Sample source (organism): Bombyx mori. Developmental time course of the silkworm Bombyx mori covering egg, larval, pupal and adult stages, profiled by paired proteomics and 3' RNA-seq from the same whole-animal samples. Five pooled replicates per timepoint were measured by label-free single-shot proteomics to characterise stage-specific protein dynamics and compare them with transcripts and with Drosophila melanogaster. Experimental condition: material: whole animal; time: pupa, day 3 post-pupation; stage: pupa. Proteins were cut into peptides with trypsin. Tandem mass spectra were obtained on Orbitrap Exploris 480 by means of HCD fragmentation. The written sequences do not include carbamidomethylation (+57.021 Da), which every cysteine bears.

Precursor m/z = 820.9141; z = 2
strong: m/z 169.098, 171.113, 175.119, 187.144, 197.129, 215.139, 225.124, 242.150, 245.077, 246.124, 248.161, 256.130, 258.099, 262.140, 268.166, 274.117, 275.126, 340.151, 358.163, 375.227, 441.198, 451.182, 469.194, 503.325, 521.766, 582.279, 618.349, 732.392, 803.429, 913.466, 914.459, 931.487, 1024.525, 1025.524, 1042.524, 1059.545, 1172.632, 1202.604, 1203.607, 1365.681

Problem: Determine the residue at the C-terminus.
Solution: Lysine, symbol K.

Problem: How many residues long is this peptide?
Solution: 14 residues long.

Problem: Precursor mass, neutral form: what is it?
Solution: 1639.814 Da = 2 × (m/z − 1.00728).

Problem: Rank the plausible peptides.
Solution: [-17.0265]-QIDELQQANDKLDK, 99%

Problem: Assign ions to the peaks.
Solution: 262.140 y2, 375.227 y3, 503.325 y4, 618.349 y5, 732.392 y6, 803.429 y7, 931.487 y8, 1059.545 y9, 1172.632 y10, 225.124 b2, 340.151 b3, 469.194 b4, 582.279 b5, 914.459 y8-NH3, 1042.524 y9-NH3, 521.766 y9-NH3^2, 451.182 b4-H2O, 197.129 a2, 441.198 a4, 242.150 int LQ, 245.077 int DE, 358.163 int IDE

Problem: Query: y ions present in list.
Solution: y2, y3, y4, y5, y6, y7, y8, y9 and y10.